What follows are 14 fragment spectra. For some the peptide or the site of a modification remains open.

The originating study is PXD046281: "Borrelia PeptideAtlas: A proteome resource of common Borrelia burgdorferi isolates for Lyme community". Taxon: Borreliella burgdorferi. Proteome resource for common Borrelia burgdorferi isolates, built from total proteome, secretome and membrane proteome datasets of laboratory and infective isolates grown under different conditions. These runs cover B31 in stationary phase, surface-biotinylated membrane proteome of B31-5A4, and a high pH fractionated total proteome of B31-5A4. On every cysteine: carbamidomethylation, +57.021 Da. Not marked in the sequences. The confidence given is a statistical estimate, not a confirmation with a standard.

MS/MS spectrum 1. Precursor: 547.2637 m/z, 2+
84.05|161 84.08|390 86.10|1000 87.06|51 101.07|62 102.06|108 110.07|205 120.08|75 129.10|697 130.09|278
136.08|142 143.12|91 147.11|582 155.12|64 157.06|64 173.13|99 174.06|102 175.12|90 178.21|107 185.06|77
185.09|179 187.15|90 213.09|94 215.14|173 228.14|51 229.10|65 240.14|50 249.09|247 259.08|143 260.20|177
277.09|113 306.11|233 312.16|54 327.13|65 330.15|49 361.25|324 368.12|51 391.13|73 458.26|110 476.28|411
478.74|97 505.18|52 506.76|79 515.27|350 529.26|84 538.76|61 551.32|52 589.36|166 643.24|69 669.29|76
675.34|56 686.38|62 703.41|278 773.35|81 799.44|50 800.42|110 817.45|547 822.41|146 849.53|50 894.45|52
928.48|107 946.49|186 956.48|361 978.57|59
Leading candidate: M(+15.99)ENNIDTLK (prob. 99%)
Theoretical neutral mass: 1092.5121 Da
Bonds covered: 8 of 8
What each peak is: Imm-E-H2O (84.05), Imm-K-NH3 (84.08), Imm-L/I (86.10), Imm-N (87.06), Imm-E (102.06), y1-H2O (129.10), y1-NH3 (130.09), y1 (147.11), internal TL-CO (187.15), b2-CH4SO (213.09), internal TL (215.14), internal NI (228.14), internal NN (229.10), a2 (249.09), b2-H2O (259.08), y2 (260.20), b2 (277.09), b3-CH4SO (327.13), y3 (361.25), b3 (391.13), y4-H2O (458.26), y4 (476.28), b4 (505.18), precursor-CH4SO 2+ (515.27), precursor-NH3 2+ (538.76), y5 (589.36), b6-CH4SO (669.29), y6-NH3 (686.38), y6 (703.41), y7-H2O (799.44), y7-NH3 (800.42), y7 (817.45), y8-H2O (928.48), y8 (946.49)

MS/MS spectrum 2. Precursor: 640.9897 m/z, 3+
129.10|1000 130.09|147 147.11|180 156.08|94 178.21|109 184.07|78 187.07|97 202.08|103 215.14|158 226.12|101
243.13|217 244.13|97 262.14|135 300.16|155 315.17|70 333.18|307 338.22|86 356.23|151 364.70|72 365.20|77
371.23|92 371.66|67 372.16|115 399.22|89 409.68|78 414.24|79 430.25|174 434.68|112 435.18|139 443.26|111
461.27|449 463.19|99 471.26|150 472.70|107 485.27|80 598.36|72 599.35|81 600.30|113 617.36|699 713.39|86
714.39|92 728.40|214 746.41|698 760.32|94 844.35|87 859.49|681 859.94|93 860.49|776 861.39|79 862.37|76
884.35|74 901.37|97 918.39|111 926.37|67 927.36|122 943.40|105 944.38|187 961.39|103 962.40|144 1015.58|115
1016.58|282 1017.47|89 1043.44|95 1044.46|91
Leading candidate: unknown

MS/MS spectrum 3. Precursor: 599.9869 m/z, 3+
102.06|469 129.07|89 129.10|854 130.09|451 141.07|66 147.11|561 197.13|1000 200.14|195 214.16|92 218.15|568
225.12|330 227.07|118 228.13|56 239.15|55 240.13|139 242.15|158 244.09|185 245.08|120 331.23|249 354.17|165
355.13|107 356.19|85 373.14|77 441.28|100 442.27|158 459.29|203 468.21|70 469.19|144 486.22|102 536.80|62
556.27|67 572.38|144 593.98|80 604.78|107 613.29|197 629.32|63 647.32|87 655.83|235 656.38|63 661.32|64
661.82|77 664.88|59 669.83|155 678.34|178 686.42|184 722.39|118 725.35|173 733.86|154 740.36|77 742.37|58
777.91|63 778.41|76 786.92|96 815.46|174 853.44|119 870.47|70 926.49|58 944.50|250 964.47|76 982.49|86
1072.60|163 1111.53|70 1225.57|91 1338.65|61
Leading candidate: (-18.01)-ELEDQKKEENIQIAK as its M+1 isotope (prob. 99%)
Theoretical neutral mass: 1795.9316 Da
Bonds covered: 12 of 14
What each peak is: Imm-E (102.06), y1-H2O (129.10), y1-NH3 (130.09), y1 (147.11), a2 (197.13), y2-H2O (200.14), internal IQ-CO (214.16), y2 (218.15), b2 (225.12), internal ED-H2O (227.07), internal NI (228.13), internal IQ (242.15), internal DQ (244.09), internal ED (245.08), y3 (331.23), b3 (354.17), internal EDQ-H2O (355.13), internal NIQ (356.19), internal EDQ (373.14), y4-H2O (441.28), y4-NH3 (442.27), y4 (459.29), b4 (469.19), internal LEDQ (486.22), y9 2+ (536.80), b9 2+ (556.27), y5 (572.38), precursor-NH3 3+ (593.98), b10-NH3 2+ (604.78), b10 2+ (613.29), b11-NH3 2+ (661.32), b11-NH3 2+ isotope (661.82), y11 2+ (664.88), b11 2+ (669.83), y6 (686.42), y12 2+ (722.39), b6 (725.35), b12 2+ (733.86), y13-H2O 2+ (777.91), y13-NH3 2+ (778.41), y13 2+ (786.92), y7 (815.46), b7 (853.44), y8-H2O (926.49), y8 (944.50), b8-H2O (964.47), b8 (982.49), y9 (1072.60), b9 (1111.53), b10 (1225.57), b11 (1338.65)

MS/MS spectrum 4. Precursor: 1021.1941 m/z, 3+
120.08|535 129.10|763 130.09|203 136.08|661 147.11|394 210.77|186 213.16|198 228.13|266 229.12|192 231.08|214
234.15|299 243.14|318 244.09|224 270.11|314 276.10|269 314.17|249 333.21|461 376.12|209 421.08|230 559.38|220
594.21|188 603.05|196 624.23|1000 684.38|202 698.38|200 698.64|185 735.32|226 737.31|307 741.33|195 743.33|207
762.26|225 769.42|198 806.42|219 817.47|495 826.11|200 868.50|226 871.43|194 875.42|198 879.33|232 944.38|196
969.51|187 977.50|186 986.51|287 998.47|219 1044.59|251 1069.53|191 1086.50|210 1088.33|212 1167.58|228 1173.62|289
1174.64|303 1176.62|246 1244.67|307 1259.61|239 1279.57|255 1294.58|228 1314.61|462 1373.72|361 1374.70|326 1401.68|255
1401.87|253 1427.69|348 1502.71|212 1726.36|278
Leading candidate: none found

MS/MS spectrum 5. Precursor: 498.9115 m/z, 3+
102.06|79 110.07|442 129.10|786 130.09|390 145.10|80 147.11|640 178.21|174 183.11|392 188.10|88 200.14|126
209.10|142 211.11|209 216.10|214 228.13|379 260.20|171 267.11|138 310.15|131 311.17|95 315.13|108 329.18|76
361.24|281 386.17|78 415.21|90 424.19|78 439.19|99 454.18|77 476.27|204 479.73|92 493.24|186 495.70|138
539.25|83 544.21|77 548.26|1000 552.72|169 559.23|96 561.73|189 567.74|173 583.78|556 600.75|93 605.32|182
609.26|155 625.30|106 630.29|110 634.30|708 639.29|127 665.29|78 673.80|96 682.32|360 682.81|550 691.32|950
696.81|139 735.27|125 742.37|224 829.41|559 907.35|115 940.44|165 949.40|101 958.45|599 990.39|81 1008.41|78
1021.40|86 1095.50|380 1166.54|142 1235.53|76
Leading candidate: LNTAHQ(+0.98)SHEDTIK (prob. 99%)
Theoretical neutral mass: 1493.7110 Da
Bonds covered: 12 of 12
What each peak is: Imm-E (102.06), Imm-H (110.07), y1-H2O (129.10), y1-NH3 (130.09), y1 (147.11), internal NT-CO (188.10), a2 (200.14), internal AH (209.10), b2-NH3 (211.11), internal NT (216.10), b2 (228.13), y2 (260.20), internal HQ(+0.98) (267.11), internal TAH (310.15), b3-H2O (311.17), b3 (329.18), y3 (361.24), y7 2+ (415.21), internal NTAH (424.19), internal TAHQ(+0.98) (439.19), y4 (476.27), y8 2+ (479.73), precursor-NH3 3+ (493.24), y9-H2O 2+ (539.25), y9 2+ (548.26), b10-NH3 2+ (559.23), b10 2+ (567.74), y10 2+ (583.78), y5 (605.32), b11-H2O 2+ (609.26), y11-H2O 2+ (625.30), y11 2+ (634.30), y12-H2O 2+ (682.32), y12-NH3 2+ (682.81), y12 2+ (691.32), y6 (742.37), y7 (829.41), y8-H2O (940.44), y8 (958.45), y9 (1095.50), y10 (1166.54), b11 (1235.53)

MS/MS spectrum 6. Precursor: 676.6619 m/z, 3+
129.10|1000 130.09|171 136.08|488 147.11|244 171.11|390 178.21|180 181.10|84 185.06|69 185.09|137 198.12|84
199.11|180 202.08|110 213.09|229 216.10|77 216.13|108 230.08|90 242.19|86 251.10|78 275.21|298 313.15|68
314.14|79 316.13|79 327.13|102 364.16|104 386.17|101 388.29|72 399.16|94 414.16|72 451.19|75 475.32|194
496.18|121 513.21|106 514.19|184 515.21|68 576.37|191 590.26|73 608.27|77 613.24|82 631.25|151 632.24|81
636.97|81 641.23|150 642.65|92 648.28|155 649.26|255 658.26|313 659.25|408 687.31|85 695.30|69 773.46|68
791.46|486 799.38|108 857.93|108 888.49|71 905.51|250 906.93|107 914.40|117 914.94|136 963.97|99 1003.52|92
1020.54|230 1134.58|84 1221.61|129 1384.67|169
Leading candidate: unassigned

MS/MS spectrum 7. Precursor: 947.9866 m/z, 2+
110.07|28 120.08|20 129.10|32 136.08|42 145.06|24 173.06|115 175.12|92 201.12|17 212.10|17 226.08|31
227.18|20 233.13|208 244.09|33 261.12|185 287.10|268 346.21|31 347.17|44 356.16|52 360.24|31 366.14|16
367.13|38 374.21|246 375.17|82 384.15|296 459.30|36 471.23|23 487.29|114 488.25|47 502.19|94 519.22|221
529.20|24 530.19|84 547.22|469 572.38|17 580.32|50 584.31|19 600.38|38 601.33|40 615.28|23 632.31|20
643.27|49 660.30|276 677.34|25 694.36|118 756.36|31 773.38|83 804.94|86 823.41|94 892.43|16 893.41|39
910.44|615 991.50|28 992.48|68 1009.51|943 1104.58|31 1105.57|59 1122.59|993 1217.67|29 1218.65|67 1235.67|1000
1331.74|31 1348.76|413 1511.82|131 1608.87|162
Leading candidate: (+42.01)-EN(+0.98)PYLLIVSENGYGKR (prob. 99%)
Theoretical neutral mass: 1893.9472 Da
Bonds covered: 12 of 15
What each peak is: Imm-Y (136.08), y1 (175.12), internal EN-H2O (226.08), internal LL (227.18), internal PY-CO (233.13), internal EN (244.09), internal PY (261.12), y3 (360.24), internal PYL (374.21), internal PYLL (487.29), y5 (580.32), internal PYLLI (600.38), y6-NH3 (677.34), y6 (694.36), y14 2+ (804.94), y7 (823.41), y8-H2O (892.43), y8-NH3 (893.41), y8 (910.44), y9-H2O (991.50), y9-NH3 (992.48), y9 (1009.51), y10-H2O (1104.58), y10-NH3 (1105.57), y10 (1122.59), y11-H2O (1217.67), y11-NH3 (1218.65), y11 (1235.67), y12-NH3 (1331.74), y12 (1348.76), y13 (1511.82), y14 (1608.87)

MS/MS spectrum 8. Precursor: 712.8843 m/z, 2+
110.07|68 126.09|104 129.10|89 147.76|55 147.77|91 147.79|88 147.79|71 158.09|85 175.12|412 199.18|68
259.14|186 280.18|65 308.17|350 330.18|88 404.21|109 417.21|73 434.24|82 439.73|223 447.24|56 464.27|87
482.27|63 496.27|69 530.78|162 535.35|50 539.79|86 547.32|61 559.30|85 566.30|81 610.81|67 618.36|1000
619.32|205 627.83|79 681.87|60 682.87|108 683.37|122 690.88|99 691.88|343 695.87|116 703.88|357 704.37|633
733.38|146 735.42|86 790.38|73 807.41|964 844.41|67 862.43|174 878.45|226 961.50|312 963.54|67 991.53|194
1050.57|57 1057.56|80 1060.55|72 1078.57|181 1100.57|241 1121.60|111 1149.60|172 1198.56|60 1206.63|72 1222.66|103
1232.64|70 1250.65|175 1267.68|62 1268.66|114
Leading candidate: (+42.01)-KHRVEDALSATR (prob. 99%)
Theoretical neutral mass: 1423.7532 Da
Bonds covered: 11 of 11
What each peak is: Imm-H (110.07), y1-NH3 (158.09), y1 (175.12), y2-NH3 (259.14), a2 (280.18), b2 (308.17), y3-NH3 (330.18), b6 2+ (404.21), y4-NH3 (417.21), y4 (434.24), b7 2+ (439.73), b3-NH3 (447.24), b3 (464.27), b8 2+ (496.27), b9-H2O 2+ (530.78), b9 2+ (539.79), y5 (547.32), y10 2+ (559.30), b10-H2O 2+ (566.30), y6 (618.36), y11-NH3 2+ (619.32), y11 2+ (627.83), precursor-H2O 2+ (703.88), precursor-NH3 2+ (704.37), y7 (733.38), b6-NH3 (790.38), b6 (807.41), y8-H2O (844.41), y8 (862.43), b7 (878.45), y9 (961.50), a8 (963.54), b8 (991.53), a9 (1050.57), b9-H2O (1060.55), b9 (1078.57), y10-NH3 (1100.57), a10 (1121.60), b10 (1149.60), a11 (1222.66), b11-H2O (1232.64), b11 (1250.65)

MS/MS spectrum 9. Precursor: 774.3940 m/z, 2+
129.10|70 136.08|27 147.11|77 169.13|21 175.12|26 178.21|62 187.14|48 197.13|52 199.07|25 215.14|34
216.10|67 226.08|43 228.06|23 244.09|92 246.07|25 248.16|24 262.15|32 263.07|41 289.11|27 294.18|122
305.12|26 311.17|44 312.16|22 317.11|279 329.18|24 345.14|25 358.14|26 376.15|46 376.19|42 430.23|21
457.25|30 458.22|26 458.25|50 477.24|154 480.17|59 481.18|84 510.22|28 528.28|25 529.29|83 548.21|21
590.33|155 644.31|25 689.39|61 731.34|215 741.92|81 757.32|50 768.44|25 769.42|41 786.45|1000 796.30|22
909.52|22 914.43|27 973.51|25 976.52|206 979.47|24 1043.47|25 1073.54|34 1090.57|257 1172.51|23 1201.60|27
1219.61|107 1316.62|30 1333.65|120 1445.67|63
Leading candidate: no reliable match

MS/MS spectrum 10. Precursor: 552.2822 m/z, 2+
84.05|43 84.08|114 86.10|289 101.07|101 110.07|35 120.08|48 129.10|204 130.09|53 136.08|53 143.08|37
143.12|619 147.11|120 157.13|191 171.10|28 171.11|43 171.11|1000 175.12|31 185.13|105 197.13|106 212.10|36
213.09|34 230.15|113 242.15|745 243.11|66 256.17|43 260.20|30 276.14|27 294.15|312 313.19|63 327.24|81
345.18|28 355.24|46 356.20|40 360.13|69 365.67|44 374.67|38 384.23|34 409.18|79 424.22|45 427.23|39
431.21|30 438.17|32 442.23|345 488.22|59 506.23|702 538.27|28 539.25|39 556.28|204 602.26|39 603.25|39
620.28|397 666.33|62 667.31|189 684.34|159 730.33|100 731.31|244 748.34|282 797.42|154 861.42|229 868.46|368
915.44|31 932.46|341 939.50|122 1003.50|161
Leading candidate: VAALQNPDM(+15.99)K as its M+1 isotope (prob. 99%)
Theoretical neutral mass: 1101.5488 Da
Bonds covered: 9 of 9
What each peak is: Imm-Q-NH3 (84.05), Imm-K-NH3 (84.08), Imm-L/I (86.10), Imm-Q (101.07), y1-H2O (129.10), y1-NH3 (130.09), internal AA (143.08), a2 (143.12), y1 (147.11), internal AL-CO (157.13), b2 (171.11), internal AL (185.13), internal NP (212.10), internal PD (213.09), y2-CH4SO (230.15), b3 (242.15), internal QN (243.11), internal AAL (256.17), y2-H2O (276.14), y2 (294.15), internal ALQ (313.19), a4 (327.24), y3-CH4SO (345.18), b4 (355.24), internal LQN (356.20), internal PDM(+15.99) (360.13), y6-H2O 2+ (365.67), y6 2+ (374.67), internal AALQ (384.23), y3 (409.18), internal ALQN (427.23), y7 2+ (431.21), y4-CH4SO (442.23), y4-H2O (488.22), y4 (506.23), y5-CH4SO (556.28), y5-H2O (602.26), y5-NH3 (603.25), y5 (620.28), y6-CH4SO (684.34), y6-H2O (730.33), y6-NH3 (731.31), y6 (748.34), y7-CH4SO (797.42), y7 (861.42), y8-CH4SO (868.46), y8-NH3 (915.44), y8 (932.46), y9-CH4SO (939.50), y9 (1003.50)

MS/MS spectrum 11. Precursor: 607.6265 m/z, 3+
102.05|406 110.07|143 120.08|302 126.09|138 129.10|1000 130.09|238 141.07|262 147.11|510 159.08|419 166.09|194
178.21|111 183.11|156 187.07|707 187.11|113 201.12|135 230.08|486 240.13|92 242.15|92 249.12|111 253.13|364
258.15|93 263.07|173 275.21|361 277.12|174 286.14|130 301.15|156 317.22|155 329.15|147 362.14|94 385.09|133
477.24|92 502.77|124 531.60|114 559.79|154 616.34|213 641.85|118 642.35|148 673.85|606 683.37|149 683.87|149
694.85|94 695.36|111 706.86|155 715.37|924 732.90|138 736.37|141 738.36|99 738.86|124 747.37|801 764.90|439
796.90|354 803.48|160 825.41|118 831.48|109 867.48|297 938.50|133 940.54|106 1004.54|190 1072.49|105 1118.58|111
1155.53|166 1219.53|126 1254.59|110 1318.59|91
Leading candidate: (+42.01)-GEVM(+15.99)DLNHGQM(+15.99)FLKK (prob. 99%)
Theoretical neutral mass: 1819.8597 Da
Bonds covered: 9 of 14
What each peak is: Imm-E (102.05), Imm-H (110.07), Imm-F (120.08), y1-H2O (129.10), y1-NH3 (130.09), y1 (147.11), y2 (275.21), internal VM(+15.99)D (362.14), y8 2+ (502.77), y13 3+ (531.60), y9 2+ (559.79), y10 2+ (616.34), y11-CH4SO 2+ (641.85), y11-CH4SO 2+ isotope (642.35), y11 2+ (673.85), y12-CH4SO 2+ (715.37), y12-H2O 2+ (738.36), y12-NH3 2+ (738.86), y12 2+ (747.37), y13-CH4SO 2+ (764.90), y13 2+ (796.90), y7-CH4SO (803.48), y7 (867.48), y8-CH4SO (940.54), y8 (1004.54), y9 (1118.58)

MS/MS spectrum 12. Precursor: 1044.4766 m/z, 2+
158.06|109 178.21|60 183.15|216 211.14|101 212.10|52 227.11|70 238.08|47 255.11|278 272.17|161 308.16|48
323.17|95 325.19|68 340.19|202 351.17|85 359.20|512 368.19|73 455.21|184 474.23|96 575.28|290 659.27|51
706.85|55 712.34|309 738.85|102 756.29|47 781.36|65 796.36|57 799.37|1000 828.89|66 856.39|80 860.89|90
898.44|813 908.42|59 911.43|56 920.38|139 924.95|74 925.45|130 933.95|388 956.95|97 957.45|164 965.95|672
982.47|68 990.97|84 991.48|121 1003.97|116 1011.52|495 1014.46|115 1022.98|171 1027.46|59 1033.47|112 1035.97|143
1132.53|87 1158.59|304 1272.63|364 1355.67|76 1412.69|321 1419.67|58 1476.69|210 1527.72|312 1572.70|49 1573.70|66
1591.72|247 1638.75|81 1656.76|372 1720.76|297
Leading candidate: (+42.01)-N(+0.98)PIEDGM(+15.99)NFIVSHTDSPR (prob. 60%); else (+42.01)-NPIEDGM(+15.99)NFIVSHTDSPR as its M+1 isotope (prob. 35%)
Deamidation and a 13C precursor both add about 1 Da.
What each peak is under the best match: internal PI-CO (183.15), internal PI (211.14), y2 (272.17), a3 (340.19), y3 (359.20), internal PIED (455.21), y4 (474.23), y5 (575.28), internal PIEDGM(+15.99) (659.27), y13-CH4SO 2+ (706.85), y6 (712.34), y13 2+ (738.85), y7-H2O (781.36), y14 2+ (796.36), y7 (799.37), y15-CH4SO 2+ (828.89), y15 2+ (860.89), y8 (898.44), y16-H2O 2+ (908.42), y17-CH4SO 2+ (933.95), y17-H2O 2+ (956.95), y17-H2O 2+ isotope (957.45), y17 2+ (965.95), y9 (1011.52), precursor-NH3 2+ (1035.97), y10 (1158.59), y11 (1272.63), y12-CH4SO (1355.67), y13-CH4SO (1412.69), y12 (1419.67), y13 (1476.69), y14-CH4SO (1527.72), y14-H2O (1573.70), y14 (1591.72), y15-CH4SO (1656.76), y15 (1720.76)

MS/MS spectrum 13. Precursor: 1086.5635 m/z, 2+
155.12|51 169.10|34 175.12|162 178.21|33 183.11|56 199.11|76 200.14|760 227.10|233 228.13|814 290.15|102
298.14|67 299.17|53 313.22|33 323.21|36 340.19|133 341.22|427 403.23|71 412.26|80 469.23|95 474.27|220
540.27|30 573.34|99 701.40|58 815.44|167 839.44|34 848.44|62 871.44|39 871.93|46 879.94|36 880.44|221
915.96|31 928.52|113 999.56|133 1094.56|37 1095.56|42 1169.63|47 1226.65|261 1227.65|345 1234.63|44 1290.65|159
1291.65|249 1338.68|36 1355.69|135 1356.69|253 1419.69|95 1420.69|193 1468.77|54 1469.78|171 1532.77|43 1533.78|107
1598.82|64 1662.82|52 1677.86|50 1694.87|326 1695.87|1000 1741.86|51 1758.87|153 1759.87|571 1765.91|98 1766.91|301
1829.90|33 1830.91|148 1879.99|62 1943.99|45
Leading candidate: NIIAPELEGM(+15.99)SALNQVAIDR as its M+2 isotope (prob. 99%)
Theoretical neutral mass: 2169.1100 Da
Bonds covered: 15 of 19
What each peak is: internal AP (169.10), y1 (175.12), internal PE-CO (199.11), a2 (200.14), internal PE (227.10), b2 (228.13), y2 (290.15), internal APE (298.14), internal ALN (299.17), a3 (313.22), b3-H2O (323.21), internal PEL (340.19), b3 (341.22), y3 (403.23), b4 (412.26), internal PELE (469.23), y4 (474.27), y5 (573.34), y6 (701.40), y7 (815.44), y16 2+ (879.94), y16 2+ isotope (880.44), y8 (928.52), y9 (999.56), y11-CH4SO (1169.63), y12-CH4SO (1226.65), y12-CH4SO isotope (1227.65), y12 (1290.65), y12 isotope (1291.65), b13 (1355.69), b13 isotope (1356.69), y13 (1419.69), y13 isotope (1420.69), y14-CH4SO (1468.77), y14-CH4SO isotope (1469.78), y14 (1532.77), b15-CH4SO (1533.78), y16-CH4SO (1694.87), y16-CH4SO isotope (1695.87), y16-NH3 (1741.86), y16 (1758.87), y16 isotope (1759.87), y17-CH4SO (1765.91), y17-CH4SO isotope (1766.91), y17 (1829.90), y17 isotope (1830.91)

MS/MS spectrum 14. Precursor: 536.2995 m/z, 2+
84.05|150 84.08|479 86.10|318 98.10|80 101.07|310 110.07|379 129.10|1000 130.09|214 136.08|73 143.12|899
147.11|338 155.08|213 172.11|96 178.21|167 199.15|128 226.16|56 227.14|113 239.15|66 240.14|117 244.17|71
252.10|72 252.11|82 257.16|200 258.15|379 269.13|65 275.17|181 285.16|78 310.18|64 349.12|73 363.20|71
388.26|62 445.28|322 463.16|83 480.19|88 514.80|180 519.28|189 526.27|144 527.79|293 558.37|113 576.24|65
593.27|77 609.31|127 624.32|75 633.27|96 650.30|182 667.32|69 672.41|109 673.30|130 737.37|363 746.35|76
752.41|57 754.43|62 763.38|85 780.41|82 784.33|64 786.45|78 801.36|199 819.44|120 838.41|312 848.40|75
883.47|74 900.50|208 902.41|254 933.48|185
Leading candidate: no reliable match